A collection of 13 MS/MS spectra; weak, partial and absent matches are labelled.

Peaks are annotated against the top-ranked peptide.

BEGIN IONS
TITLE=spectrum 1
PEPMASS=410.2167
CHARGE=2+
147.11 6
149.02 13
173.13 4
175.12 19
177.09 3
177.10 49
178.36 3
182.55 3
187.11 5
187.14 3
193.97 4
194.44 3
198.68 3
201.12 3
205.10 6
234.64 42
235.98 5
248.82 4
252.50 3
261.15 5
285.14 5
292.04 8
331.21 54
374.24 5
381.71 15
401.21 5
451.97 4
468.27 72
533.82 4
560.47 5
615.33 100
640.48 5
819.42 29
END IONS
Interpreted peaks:
175.12: y1 +R
331.21: y3 +GV
468.27: y4 +H
234.64: y4^2
615.33: y5 +F
381.71: y6^2 +F
205.10: b2 +GF
177.10: a2
401.21: precursor-H2O^2
819.42: precursor
285.14: internal-FH
ID: GFFHGVR
Match probability: 0.85
Other contenders: something else, probability 0.15
Molecular formula: C39H54N12O8; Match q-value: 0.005; Species: Homo sapiens

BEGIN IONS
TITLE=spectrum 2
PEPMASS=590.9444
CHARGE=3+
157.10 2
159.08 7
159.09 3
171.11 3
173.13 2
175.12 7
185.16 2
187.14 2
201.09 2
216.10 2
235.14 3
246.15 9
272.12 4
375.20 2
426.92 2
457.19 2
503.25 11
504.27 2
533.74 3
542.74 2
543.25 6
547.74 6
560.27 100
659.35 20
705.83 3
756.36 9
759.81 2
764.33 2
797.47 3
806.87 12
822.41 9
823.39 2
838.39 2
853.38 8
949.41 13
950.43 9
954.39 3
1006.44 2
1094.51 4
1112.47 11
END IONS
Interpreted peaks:
175.12: y1 +R
806.87: y14^2
159.08: b2 +SA
216.10: b3 +G
764.33: b8
159.09: imm W
ID: SAGTATQM[Oxidation]RQSSSWTR
Match probability: 0.40
Other contenders: something else, probability 0.60

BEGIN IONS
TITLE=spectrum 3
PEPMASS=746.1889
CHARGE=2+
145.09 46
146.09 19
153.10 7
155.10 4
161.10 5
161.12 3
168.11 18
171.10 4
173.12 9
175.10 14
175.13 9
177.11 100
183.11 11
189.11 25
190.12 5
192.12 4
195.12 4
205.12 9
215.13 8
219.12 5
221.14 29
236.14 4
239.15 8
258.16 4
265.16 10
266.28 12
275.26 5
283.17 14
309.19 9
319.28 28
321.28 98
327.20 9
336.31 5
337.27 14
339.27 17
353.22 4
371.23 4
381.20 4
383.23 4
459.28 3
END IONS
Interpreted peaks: no ion series assigned
ID: unidentified

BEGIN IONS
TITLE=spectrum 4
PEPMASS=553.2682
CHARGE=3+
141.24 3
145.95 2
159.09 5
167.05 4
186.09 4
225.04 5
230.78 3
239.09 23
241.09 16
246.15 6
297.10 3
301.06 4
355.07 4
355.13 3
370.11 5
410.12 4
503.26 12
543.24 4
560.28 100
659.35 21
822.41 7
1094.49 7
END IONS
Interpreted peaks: no ion series assigned
ID: no reliable match

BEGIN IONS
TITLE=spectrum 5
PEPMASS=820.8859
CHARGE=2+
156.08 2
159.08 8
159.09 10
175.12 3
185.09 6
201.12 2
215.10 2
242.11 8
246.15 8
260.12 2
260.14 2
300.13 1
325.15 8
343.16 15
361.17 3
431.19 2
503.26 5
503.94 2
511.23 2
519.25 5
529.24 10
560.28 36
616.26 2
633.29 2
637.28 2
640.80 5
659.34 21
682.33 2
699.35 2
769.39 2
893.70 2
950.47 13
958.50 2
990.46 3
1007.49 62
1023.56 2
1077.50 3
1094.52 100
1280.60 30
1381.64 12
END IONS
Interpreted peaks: no ion series assigned
ID: unidentified

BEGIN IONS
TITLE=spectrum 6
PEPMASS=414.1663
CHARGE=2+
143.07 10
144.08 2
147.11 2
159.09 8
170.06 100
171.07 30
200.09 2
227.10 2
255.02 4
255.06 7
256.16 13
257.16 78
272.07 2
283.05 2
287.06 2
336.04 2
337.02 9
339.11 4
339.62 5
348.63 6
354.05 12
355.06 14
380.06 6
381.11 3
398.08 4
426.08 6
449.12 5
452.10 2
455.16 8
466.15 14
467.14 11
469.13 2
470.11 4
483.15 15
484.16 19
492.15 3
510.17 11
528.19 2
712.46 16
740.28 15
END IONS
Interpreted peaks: no ion series assigned
ID: unidentified

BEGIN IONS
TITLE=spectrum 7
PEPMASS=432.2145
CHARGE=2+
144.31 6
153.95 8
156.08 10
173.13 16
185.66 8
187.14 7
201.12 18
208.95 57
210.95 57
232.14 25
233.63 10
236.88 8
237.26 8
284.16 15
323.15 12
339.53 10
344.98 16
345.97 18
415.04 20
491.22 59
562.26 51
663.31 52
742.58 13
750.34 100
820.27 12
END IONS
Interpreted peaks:
232.14: y2 +GR
491.22: y5 +SGD
562.26: y6 +A
663.31: y7 +T
750.34: y8 +S
201.12: b2 +IS
323.15: y7-H2O^2
284.16: b3-H2O
173.13: a2
ID: ISTASGDGR
Match probability: 0.95
Molecular formula: C33H58N12O15; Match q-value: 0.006; Species: Homo sapiens

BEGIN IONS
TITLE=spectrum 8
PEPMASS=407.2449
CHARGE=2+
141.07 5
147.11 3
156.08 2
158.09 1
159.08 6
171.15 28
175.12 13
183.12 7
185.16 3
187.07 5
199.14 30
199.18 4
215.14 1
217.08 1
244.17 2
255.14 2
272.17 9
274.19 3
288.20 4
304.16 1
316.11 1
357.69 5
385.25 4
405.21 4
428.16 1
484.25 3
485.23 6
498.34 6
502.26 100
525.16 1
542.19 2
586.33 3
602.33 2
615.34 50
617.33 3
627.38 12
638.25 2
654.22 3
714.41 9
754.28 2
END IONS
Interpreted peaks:
175.12: y1 +R
304.16: y2 +E
405.21: y3 +T
502.26: y4 +P
615.34: y5 +I
714.41: y6 +V
199.14: b2 +VV
158.09: y1-NH3
484.25: y4-H2O
485.23: y4-NH3
171.15: a2
ID: VVIPTER
Match probability: 0.98
Molecular formula: C36H64N10O11; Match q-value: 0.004; Species: Homo sapiens

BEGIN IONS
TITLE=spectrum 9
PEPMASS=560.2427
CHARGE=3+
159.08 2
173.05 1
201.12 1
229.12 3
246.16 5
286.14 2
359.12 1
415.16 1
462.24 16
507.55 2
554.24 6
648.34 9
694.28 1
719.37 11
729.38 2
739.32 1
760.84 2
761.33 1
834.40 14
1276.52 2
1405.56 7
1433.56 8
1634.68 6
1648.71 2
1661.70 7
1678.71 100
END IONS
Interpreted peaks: no ion series assigned
ID: none found

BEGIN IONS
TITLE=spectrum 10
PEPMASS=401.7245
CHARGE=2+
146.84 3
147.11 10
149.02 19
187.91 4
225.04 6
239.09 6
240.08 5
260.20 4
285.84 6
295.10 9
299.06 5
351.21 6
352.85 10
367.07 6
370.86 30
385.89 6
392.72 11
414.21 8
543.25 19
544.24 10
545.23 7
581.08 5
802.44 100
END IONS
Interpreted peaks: no ion series assigned
ID: unidentified

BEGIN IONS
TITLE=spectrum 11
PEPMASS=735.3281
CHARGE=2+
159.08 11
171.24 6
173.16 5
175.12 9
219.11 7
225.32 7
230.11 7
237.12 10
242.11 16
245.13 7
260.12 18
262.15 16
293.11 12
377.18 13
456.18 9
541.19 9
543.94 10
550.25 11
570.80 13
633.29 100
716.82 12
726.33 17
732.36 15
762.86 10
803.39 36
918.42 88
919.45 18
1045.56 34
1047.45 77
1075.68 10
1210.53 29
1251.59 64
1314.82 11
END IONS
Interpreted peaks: no ion series assigned
ID: no peptide assigned

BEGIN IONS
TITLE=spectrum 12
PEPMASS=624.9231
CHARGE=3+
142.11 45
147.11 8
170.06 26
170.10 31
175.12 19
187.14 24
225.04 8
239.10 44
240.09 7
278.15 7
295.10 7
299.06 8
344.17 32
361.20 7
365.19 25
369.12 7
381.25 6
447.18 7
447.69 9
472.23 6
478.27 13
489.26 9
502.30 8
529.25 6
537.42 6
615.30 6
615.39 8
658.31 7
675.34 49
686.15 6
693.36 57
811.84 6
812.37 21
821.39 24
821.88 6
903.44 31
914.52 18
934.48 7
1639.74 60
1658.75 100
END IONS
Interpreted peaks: no ion series assigned
ID: unknown

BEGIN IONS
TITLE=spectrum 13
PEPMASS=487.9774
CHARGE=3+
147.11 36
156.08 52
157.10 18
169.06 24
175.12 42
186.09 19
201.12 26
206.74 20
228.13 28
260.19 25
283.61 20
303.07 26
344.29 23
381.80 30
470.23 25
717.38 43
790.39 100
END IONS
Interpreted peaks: no ion series assigned
ID: not identified

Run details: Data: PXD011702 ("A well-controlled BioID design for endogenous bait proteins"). Origin (species): Homo sapiens. HCT116 cells, doxorubicin 1 µM and biotin 50 µM for 24 h, RIPA lysis, streptavidin bead enrichment of biotinylated proteins, on-bead trypsin digestion, label-free LC-MS/MS on Q Exactive (HCD). Digestion enzyme: trypsin. The data come from Q Exactive. The software merged each recognised isotope cluster into one peak at charge 1.